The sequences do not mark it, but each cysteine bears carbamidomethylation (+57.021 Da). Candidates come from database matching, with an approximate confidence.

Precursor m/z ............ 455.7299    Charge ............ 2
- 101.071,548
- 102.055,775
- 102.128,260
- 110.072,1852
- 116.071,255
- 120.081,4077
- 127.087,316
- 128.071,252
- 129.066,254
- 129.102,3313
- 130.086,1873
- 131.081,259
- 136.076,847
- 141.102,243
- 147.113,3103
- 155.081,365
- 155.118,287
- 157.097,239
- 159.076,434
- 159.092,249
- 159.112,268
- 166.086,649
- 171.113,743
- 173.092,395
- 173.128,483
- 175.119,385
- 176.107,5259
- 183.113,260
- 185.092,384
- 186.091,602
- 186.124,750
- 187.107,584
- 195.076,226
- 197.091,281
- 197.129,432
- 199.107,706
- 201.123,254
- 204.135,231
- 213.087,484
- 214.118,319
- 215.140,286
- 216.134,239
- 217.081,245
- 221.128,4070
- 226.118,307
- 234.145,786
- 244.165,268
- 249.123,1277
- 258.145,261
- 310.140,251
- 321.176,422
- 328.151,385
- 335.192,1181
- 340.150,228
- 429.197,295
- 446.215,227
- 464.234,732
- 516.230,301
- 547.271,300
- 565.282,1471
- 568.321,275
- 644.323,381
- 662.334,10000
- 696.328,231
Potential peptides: {"FTPTETSK": "high"}
Formula: C40H63N9O15 | Precursor error: +1.0 ppm | Share of listed intensity explained: 63% | Bond coverage: 6 of 7 | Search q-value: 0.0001 | Source protein: Complement component C9 (c9, B8A565) | Precursor neutral mass: 909.445 Da | Order taken from the database: F1-T2
Peak identities: 102.055 immonium E, 120.081 immonium F, 129.102 y1-H2O, 130.086 y1-NH3, 147.113 y1, 171.113 TP-CO internal, 199.107 TP internal, 216.134 y2-H2O, 221.128 a2, 234.145 y2, 249.123 b2, 310.140 PTE-H2O internal, 328.151 PTE internal, 335.192 y3, 429.197 TPTE internal, 464.234 y4, 516.230 PTETS internal, 547.271 y5-H2O, 565.282 y5, 644.323 y6-H2O, 662.334 y6

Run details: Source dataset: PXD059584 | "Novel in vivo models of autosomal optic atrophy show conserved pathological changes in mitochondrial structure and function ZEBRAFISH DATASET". The sample was taken from Danio rerio. Sample details: material: larval heads. The sample was digested using trypsin. Acquisition instrument: Q Exactive. Fragment peaks have been charge-reduced to 1+ wherever their charge could be determined.